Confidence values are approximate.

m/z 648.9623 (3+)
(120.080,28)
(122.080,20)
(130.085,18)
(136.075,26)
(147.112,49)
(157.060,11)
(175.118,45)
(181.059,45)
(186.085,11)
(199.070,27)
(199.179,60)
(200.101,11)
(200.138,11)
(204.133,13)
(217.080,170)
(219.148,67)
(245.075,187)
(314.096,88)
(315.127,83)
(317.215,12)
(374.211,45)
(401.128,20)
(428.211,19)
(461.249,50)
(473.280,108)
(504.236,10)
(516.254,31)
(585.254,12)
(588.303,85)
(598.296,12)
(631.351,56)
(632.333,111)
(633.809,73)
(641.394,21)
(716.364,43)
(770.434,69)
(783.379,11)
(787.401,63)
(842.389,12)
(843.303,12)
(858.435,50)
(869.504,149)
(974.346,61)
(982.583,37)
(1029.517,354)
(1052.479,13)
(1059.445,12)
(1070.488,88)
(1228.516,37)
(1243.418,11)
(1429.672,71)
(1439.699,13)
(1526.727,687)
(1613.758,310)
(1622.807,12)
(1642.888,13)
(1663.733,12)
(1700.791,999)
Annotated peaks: no ion series assigned
Best hit: unassigned
Precursor neutral mass: 1943.865 Da

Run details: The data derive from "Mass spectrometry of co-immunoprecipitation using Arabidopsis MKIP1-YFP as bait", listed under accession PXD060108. The material is from Arabidopsis thaliana. Sample details: strain: Col-0; extract: anti-YFP co-immunoprecipitate. Proteolytic enzyme: trypsin. These spectra were measured on Q Exactive. The software merged each recognised isotope cluster into one peak at charge 1.